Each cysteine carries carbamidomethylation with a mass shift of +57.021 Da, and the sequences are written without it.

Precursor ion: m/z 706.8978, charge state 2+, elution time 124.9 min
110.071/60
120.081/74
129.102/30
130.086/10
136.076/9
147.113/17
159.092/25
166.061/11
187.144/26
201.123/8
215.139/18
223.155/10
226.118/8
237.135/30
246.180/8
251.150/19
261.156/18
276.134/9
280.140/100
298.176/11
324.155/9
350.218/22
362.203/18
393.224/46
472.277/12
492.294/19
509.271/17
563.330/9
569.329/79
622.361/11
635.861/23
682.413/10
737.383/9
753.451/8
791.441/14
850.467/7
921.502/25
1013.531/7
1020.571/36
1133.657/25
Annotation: y1 +K at 147.113; y2 +N at 261.156; y3 +T at 362.203; y4 +F at 509.271; y5 +I at 622.361; y6 +D at 737.383; y7 +L at 850.467; y8 +A at 921.502; y9 +V at 1020.571; y10 +L at 1133.657; y11^2+ +H at 635.861; b2 +(carb)-VH at 280.140; b3 +L at 393.224; b4 +V at 492.294; b5 +A at 563.330; b7 +LD at 791.441; y1-H2O at 129.102; y1-NH3 at 130.086; int(HL-CO) at 223.155; int(HL) at 251.150; int(HLV) at 350.218; imm H at 110.071; imm F at 120.081
Candidate sequences: {"(carb)-VHLVALDIFTNK": "probable"}
Modified residues: carbamylation on the N-terminus; Molecular formula: C65H105N17O18; Mass error: -0.9 ppm; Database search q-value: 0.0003; From protein: Eukaryotic translation initiation factor 5A (NEMVEDRAFT_v1g176002, A7T0N1); Taxon: Nematostella vectensis; Measured neutral mass: 1411.781 Da; Order taken from the database: none

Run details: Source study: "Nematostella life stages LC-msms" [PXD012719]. Derived from Nematostella vectensis. Peptides were produced with trypsin as the protease. MS/MS on Q Exactive, fragmentation by HCD.